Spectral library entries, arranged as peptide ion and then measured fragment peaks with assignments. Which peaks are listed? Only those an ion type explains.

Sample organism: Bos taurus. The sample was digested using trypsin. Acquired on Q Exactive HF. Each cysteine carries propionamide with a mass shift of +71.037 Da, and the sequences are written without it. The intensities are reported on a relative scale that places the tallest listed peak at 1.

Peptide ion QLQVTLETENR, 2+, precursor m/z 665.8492
101.071:0.508 <a1>
175.119:0.261 <y1>
197.129:0.438 <internal TL-H2O>
214.156:0.437 <a2>
215.139:0.282 <internal TL>
224.139:0.247 <b2-H2O>
225.122:0.187 <b2-NH3>
228.135:0.223 <internal QV>
242.150:0.252 <b2>
289.162:0.331 <y2>
353.183:0.678 <b3-NH3>
370.211:0.205 <b3>
519.250:0.441 <y4>
648.293:0.231 <y5>
656.846:1.000 <parent-H2O^2>
761.379:0.373 <y6>
862.424:0.963 <y7>
961.496:0.711 <y8>
1089.552:0.719 <y9>
Reliability: very high, 99%

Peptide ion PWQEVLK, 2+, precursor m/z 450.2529
70.066:1.000 <P immonium>
72.081:0.211 <V immonium>
84.045:0.038 <E-H2O immonium>
84.081:0.161 <K-NH3 immonium>
86.097:0.480 <L/I immonium>
101.071:0.036 <Q immonium>
102.056:0.033 <E immonium>
129.103:0.176 <y1-H2O>
130.087:0.132 <y1-NH3>
147.113:0.241 <y1>
159.092:0.044 <W immonium>
256.144:0.167 <a2>
258.107:0.022 <internal QE>
260.197:0.072 <y2>
284.139:0.120 <b2>
357.176:0.040 <internal QEV>
393.217:0.020 <y6-NH3^2>
412.197:0.061 <b3>
444.187:0.029 <internal WQE>
541.242:0.097 <b4>
543.258:0.037 <internal WQEV>
598.354:0.020 <y5-H2O>
599.341:0.058 <y5-NH3>
612.312:0.024 <a5>
616.365:0.138 <y5>
640.305:0.047 <b5>
802.444:0.133 <y6>
Reliability: very high, 99%